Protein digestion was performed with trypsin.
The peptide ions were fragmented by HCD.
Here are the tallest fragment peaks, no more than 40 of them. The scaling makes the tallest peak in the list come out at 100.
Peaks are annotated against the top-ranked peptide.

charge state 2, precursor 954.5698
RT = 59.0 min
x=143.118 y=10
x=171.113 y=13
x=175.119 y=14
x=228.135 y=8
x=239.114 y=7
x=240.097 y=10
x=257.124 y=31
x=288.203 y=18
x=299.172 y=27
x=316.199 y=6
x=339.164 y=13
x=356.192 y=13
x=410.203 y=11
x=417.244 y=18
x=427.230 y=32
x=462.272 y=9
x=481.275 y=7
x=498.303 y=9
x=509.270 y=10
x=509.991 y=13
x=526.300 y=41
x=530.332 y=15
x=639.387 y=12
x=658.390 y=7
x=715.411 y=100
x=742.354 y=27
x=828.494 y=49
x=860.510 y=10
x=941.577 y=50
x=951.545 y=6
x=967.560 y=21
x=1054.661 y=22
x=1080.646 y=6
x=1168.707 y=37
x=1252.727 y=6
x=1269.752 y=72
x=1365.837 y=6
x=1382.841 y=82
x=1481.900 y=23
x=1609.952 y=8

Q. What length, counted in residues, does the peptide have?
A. Peptide length = 17 residues.

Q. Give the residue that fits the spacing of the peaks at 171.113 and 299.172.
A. Observed 128.059, residue mass 128.059, matched to glutamine (Q).

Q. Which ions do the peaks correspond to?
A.
175.119  y1 +R
288.203  y2 +L
417.244  y3 +E
530.332  y4 +I
658.390  y5 +Q
715.411  y6 +G
828.494  y7 +I
941.577  y8 +L
1054.661  y9 +L
1168.707  y10 +N
1269.752  y11 +T
1382.841  y12 +I
1481.900  y13 +V
1609.952  y14 +Q
171.113  b2 +AV
299.172  b3 +Q
427.230  b4 +Q
526.300  b5 +V
639.387  b6 +I
967.560  b9 +TNL
1080.646  b10 +L
1252.727  y11-17
860.510  y15-18^2
410.203  b4-17
509.270  b5-17
143.118  a2
498.303  a5
228.135  internal VQ
257.124  internal QQ
356.192  internal VQQ

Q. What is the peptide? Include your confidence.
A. AVQQVITNLLIGQIELR 99%

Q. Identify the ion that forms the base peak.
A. m/z 715.411 = y6; the last 6 residues (GQIELR), charge 1+.

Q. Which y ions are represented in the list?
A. y1, y2, y3, y4, y5, y6, y7, y8, y9, y10, y11, y12, y13 and y14.